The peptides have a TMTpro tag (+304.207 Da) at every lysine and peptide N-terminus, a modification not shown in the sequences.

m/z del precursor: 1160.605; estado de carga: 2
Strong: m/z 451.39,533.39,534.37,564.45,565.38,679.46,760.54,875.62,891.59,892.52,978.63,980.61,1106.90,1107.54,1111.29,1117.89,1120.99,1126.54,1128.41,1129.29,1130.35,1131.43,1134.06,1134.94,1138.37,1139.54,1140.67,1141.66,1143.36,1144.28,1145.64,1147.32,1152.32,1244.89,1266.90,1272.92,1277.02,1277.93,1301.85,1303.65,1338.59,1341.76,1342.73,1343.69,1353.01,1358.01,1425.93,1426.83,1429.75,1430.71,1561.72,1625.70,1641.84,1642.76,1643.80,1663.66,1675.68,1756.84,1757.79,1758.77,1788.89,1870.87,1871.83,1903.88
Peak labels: 451.39 -> y1; 533.39 -> b2; 564.45 -> y2; 565.38 -> y2 13C; 679.46 -> y3; 760.54 -> b4; 891.59 -> b5; 892.52 -> b5 13C; 978.63 -> b6; 1342.73 -> y9; 1343.69 -> y9 13C; 1425.93 -> b10; 1429.75 -> y10; 1641.84 -> b12; 1756.84 -> b13
First choice: IDINMSGFNETDDLK
Match confidence: high
Calculated mass: 2319.1914 Da; Share of listed intensity explained: 22%; Cleavages seen: 8 of 14; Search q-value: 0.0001; Taxon: Homo sapiens; Observed mass: 2319.195 Da

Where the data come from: Organism: Homo sapiens. The sample: strain: HEK293T; material: cultured cells; extract: AHA-labelled newly synthesized proteins, streptavidin enrichment. Proteolytic enzyme: trypsin. Acquisition details: instrument Orbitrap Fusion Lumos, fragmentation CID. MS2 resolution: low (0.5 m/z tolerance).